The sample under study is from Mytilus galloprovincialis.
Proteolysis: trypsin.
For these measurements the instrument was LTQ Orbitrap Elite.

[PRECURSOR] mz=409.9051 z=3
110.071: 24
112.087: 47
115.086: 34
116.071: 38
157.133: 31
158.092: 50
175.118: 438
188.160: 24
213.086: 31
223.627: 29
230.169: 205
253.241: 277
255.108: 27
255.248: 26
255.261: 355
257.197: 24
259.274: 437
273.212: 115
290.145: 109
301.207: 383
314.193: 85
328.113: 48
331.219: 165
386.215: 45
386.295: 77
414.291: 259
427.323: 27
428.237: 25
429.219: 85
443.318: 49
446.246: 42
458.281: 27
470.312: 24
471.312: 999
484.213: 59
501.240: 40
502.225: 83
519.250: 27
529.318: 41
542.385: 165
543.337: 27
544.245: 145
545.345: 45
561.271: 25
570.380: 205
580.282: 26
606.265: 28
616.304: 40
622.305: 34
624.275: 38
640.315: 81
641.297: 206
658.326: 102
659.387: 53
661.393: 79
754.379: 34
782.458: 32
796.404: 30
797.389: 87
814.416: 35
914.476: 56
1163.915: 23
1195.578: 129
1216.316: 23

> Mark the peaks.
175.118 is y1 +R | 331.219 is y2 +R | 446.246 is y3 +D | 223.627 is y3²⁺ | 561.271 is y4 +D | 658.326 is y5 +P | 814.416 is y7 +GV | 301.207 is b1 +[TMT6plex]-A | 414.291 is b2 +I | 471.312 is b3 +G | 570.380 is b4 +V | 782.458 is b6 +PD | 158.092 is y1-NH3 | 314.193 is y2-NH3 | 428.237 is y3-H2O | 429.219 is y3-NH3 | 544.245 is y4-NH3 | 640.315 is y5-H2O | 641.297 is y5-NH3 | 796.404 is y7-H2O | 797.389 is y7-NH3 | 273.212 is a1 | 386.295 is a2 | 443.318 is a3 | 542.385 is a4 | 213.086 is internal PD | 328.113 is internal PDD | 484.213 is internal PDDR | 112.087 is imm R-NH3 | 230.169 is cleaved tag

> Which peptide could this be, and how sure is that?
[TMT6plex]-AIGVPDDRR, 99%